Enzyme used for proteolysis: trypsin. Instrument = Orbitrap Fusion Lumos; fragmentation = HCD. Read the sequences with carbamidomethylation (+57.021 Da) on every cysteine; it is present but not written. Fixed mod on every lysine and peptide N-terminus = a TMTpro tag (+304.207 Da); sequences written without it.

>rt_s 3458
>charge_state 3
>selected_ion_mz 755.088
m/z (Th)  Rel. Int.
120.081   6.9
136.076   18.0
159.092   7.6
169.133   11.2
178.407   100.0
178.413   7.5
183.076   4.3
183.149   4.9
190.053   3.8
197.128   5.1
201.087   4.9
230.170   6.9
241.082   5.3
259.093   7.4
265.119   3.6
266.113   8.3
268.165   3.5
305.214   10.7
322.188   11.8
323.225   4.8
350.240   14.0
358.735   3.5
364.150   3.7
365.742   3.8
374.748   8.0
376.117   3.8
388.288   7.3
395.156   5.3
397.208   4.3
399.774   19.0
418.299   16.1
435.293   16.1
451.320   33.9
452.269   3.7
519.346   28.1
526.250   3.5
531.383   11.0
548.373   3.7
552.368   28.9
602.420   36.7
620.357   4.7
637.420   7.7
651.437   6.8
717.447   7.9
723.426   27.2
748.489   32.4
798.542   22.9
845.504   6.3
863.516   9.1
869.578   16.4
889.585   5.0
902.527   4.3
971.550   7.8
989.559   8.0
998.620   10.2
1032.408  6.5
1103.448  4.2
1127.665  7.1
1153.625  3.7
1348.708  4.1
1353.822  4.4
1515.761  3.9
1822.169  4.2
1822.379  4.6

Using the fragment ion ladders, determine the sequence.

The neutral mass is 2262.242 Da for the 3+ precursor at m/z 755.088.

y series, C-terminal end first, starting from the mass of water plus a proton (19.018):
y1 451.320: +432.302 = K(+304.21)
y2 552.368: +101.048 = T
y3 651.437: +99.069 = V
y4 748.489: +97.052 = P
y5 863.516: +115.027 = D
Delta (MH+ - last y): 1399.73 = unidentified residues

Start at 1.007 (a proton) and follow the b series from the N-terminus:
b1 418.299: +417.292 = L/I with the terminal +304.21
b2 519.346: +101.047 = T
b4 717.447: +198.101 = a mass that would fit P + T
b5 845.504: +128.057 = Q
b6 902.527: +57.023 = G
b7 989.559: +87.032 = S
b? 1515.761: +526.202 = unidentified residues

Across the two ladders, b 989.559 to the complement of y 863.516: 411.18 = unidentified residues

So far the sequence reads LT<gap 198.101>QGS<gap 411.18>DPVTK, with masses in place of the unread parts. Mass does not tell L from I, so L stands for either.

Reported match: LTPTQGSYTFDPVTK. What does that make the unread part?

Gap 198.101 -> PT (198.100)
Gap 411.18 -> YTF (411.179)
Total: 2262.239 Da calculated, 2262.242 Da from the precursor.

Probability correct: 99%
Assignments:
y1: 451.320
y4: 748.489
y2: 552.368
b2: 519.346
immonium Y: 136.076
b1: 418.299
whole tag: 305.214
y5: 863.516
y4²⁺: 374.748
b7: 989.559
b4: 717.447
b7-H2O: 971.550
immonium F: 120.081
y3: 651.437
b5: 845.504
b6: 902.527
b11: 1515.761
y4-H2O²⁺: 365.742
int. TFD: 364.150